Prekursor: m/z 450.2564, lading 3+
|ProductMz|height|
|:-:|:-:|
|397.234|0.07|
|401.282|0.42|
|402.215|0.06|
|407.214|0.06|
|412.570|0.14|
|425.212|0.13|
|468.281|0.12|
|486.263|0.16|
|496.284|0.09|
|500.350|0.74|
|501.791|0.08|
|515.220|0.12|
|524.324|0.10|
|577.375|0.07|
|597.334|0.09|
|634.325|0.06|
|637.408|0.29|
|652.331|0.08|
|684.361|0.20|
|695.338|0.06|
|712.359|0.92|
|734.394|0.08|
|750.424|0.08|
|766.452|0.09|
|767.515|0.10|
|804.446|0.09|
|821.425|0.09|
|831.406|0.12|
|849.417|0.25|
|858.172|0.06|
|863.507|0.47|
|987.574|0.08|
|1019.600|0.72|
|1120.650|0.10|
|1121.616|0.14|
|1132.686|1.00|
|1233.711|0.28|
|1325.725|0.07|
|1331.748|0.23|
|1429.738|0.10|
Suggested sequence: DTIRPEHVLRL (secure)
PTMs: none; Formula: C59H101N19O17; Calculated mass: 1347.7623 Da; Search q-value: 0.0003
Fragment annotation: 401.282 = y3 | 425.212 = b7(2+) | 486.263 = b4 | 496.284 = internal-IRPE | 500.350 = y4 | 501.791 = y8-NH3(2+) | 637.408 = y5 | 684.361 = a6 | 695.338 = b6-NH3 | 712.359 = b6 | 766.452 = y6 | 821.425 = a7 | 831.406 = b7-H2O | 849.417 = b7 | 863.507 = y7 | 1019.600 = y8 | 1132.686 = y9 | 1233.711 = y10

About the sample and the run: In terms of species, the sample is from Homo sapiens. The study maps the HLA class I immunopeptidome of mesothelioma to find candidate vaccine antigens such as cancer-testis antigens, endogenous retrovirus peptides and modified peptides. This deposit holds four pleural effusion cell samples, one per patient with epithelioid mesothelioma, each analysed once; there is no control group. Recorded for this sample: material: pleural effusion cells; clinical group: epithelioid malignant pleural mesothelioma; extract: HLA class I peptides (W6/32 immunoprecipitation). Sample preparation did not include digestion with a protease. Spectra from Bruker Daltonics timsTOF series.